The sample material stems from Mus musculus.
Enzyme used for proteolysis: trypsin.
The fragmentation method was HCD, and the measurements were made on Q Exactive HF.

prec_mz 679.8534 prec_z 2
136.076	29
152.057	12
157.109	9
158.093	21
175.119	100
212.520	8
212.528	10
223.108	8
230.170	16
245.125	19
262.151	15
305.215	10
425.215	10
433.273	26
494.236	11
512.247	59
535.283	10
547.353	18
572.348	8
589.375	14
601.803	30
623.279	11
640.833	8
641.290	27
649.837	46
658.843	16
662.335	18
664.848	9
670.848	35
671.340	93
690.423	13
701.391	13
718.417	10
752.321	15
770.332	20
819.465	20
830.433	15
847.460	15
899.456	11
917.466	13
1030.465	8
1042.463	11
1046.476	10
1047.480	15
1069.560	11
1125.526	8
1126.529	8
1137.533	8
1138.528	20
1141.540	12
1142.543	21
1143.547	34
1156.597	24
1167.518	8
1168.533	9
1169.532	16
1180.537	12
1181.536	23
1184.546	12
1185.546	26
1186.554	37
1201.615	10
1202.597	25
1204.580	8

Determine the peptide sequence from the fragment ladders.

The neutral mass calculated from the precursor m/z 679.8534 and charge 2+ is 1357.692 Da.

Reading from the C-terminal end, the y series starts at water plus a proton (19.018):
y1 175.119: +156.101 = R
y2 262.151: +87.032 = S
y3 425.215: +163.064 = Y
y4 512.247: +87.032 = S
y5 641.290: +129.043 = E
y6 770.332: +129.042 = E
From the end of the y ladder to the whole peptide (MH+): 588.37 = tentatively Q + R, after taking off the terminal +304.21, order unknown

Stepping through the b ions from the N-terminus, beginning from a proton (1.007):
b1 433.273: +432.266 = Q with the terminal +304.21
b2 589.375: +156.102 = R
b3 718.417: +129.042 = E
b4 847.460: +129.043 = E

This spectrum was matched to [+304.2071]-QREESYSR, which has a computed mass of 1357.691 Da.

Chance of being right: 99%
Interpreted peaks: y1 175.119 | y2 262.151 | y3 425.215 | y4 512.247 | y5 641.290 | y6 770.332 | b1 433.273 | b2 589.375 | b3 718.417 | b4 847.460 | y1-H2O 157.109 | y1-NH3 158.093 | y2-NH3 245.125 | y4-H2O 494.236 | y5-H2O 623.279 | y6-H2O 752.321 | b2-NH3 572.348 | b3-NH3 701.391 | b4-NH3 830.433 | b5-NH3 917.466 | a3 690.423 | a4 819.465 | prec-H2O^2 670.848 | prec-NH3^2 671.340 | imm Y 136.076 | intact tag 305.215